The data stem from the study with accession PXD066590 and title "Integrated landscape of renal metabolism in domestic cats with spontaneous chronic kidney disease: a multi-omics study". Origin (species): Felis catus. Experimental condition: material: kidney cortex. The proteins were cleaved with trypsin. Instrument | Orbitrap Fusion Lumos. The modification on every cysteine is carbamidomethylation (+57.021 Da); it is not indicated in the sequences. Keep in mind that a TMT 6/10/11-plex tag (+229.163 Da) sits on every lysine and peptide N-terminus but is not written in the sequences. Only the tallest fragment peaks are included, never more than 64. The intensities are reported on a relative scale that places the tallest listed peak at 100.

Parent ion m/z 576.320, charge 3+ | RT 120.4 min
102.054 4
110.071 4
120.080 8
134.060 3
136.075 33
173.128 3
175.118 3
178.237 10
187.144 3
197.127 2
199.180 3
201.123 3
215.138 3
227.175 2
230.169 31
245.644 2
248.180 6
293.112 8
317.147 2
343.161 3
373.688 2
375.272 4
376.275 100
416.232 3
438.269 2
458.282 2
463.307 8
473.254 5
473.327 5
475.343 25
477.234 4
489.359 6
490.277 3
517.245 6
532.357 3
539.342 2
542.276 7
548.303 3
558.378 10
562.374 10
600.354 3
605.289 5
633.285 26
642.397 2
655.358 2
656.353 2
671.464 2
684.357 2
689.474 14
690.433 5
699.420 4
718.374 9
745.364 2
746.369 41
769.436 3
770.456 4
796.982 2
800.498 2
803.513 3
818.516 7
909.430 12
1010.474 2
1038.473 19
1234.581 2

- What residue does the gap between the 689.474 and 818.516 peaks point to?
  The spacing comes out at 129.042. That corresponds to glutamate (E), residue mass 129.043.

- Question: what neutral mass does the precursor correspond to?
  Mass (neutral) 1725.938 Da, computed as (m/z − 1.00728) × 3.

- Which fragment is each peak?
  y1 (376.275) | y2 (475.343) | y4 (689.474) | y5 (818.516) | b2 (416.232) | b3 (473.254) | b4 (633.285) | b5 (746.369) | b6 (909.430) | b7 (1038.473) | y3-18 (558.378) | y4-18 (671.464) | y5-18 (800.498) | a4 (605.289) | a5 (718.374) | a7 (1010.474) | int. TV-28 (173.128) | int. LT-28 (187.144) | int. LT-18 (197.127) | int. TV (201.123) | int. LT (215.138) | int. YE (293.112) | imm E (102.054) | imm Y (136.075) | cleaved tag (230.169)

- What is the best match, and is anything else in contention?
  DAGCLYELTVK (confidence 99%)

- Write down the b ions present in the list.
  b2, b3, b4, b5, b6 and b7.